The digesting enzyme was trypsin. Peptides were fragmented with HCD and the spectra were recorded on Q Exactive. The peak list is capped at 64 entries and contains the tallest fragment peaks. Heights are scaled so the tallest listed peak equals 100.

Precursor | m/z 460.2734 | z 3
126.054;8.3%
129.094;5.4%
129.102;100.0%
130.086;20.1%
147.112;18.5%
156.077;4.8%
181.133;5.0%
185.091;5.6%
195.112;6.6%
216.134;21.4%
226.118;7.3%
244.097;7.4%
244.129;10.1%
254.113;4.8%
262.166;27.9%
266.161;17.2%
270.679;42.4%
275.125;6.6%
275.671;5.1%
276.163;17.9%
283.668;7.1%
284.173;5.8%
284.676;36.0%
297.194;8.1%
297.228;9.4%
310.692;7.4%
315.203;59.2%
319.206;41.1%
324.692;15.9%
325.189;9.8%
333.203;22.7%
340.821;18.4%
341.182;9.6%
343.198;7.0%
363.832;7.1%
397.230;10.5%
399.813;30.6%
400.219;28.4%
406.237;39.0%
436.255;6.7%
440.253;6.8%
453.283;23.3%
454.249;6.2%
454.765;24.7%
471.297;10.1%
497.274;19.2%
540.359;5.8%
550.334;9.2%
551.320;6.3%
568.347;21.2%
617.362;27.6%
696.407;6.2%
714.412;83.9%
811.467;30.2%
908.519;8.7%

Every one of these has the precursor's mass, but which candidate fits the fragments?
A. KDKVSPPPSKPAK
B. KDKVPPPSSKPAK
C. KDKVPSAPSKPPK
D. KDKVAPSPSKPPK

B, KDKVPPPSSKPAK. b and y ions with a match: 7 for A, 13 for B, 9 for C and 6 for D.

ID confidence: 0.99
Annotation: 129.10 (y1-H2O) | 714.41 (y7) | 315.20 (y3) | 406.24 (y8(2+)) | 284.68 (b5(2+)) | 811.47 (y8) | 400.22 (internal-PSSK) | 617.36 (y6) | 454.77 (y9(2+)) | 453.28 (b4-H2O) | 333.20 (b6(2+)) | 216.13 (a2) | 568.35 (b5) | 130.09 (y1-NH3) | 497.27 (internal-PPSSK) | 147.11 (y1) | 276.16 (b5-NH3(2+)) | 324.69 (b6-NH3(2+)) | 397.23 (y8-H2O(2+)) | 471.30 (b4) | 244.13 (b2) | 550.33 (b5-H2O) | 908.52 (y9) | 297.19 (y3-H2O) | 226.12 (b2-H2O) | 343.20 (internal-DKV) | 440.25 (internal-DKVP) | 195.11 (internal-PP) | 551.32 (b5-NH3) | 696.41 (y7-H2O) | 185.09 (internal-PS) | 275.67 (b5-H2O(2+))